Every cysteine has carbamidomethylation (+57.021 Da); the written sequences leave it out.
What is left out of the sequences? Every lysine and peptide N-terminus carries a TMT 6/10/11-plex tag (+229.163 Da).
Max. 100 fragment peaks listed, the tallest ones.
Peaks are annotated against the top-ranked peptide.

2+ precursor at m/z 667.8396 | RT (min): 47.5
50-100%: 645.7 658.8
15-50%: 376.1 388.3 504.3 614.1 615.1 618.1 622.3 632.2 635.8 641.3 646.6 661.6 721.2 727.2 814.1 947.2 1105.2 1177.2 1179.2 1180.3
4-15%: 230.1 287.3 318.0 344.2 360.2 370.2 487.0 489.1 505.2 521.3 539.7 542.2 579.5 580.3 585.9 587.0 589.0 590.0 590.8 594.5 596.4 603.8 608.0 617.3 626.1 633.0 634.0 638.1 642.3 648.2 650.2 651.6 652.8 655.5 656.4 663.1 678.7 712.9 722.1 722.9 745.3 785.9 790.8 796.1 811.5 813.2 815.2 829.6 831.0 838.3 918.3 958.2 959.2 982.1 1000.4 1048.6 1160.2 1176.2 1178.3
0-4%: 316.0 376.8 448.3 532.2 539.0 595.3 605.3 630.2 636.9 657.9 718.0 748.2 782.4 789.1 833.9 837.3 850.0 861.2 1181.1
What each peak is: {"y5": 721.2, "y7": 947.2, "b4": 614.1, "b5": 727.2, "b7": 1000.4, "y2-NH3": 318.0, "a2": 360.2, "precursor-H2O++": 658.8, "y5 iso1": 722.1}
Putative IDs: {"GTPELSWCR": 0.99}
Mods: only the fixed ones
Chemical formula: C55[13C]4H92N15[15N]O17S
Error: -0.4 ppm
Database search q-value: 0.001
Source protein: Cadherin EGF LAG seven-pass G-type receptor 3 (Celsr3, Q91ZI0)
Measured neutral mass: 1333.665 Da
Residues whose order the peaks leave open: G1-T2, P3-E4, S6-W7, C8-R9

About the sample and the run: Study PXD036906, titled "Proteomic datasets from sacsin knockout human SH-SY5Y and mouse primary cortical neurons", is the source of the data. The sample was taken from Mus musculus. enzyme=trypsin. Precursor fragmentation: CID. MS2 resolution: low (0.5 m/z tolerance).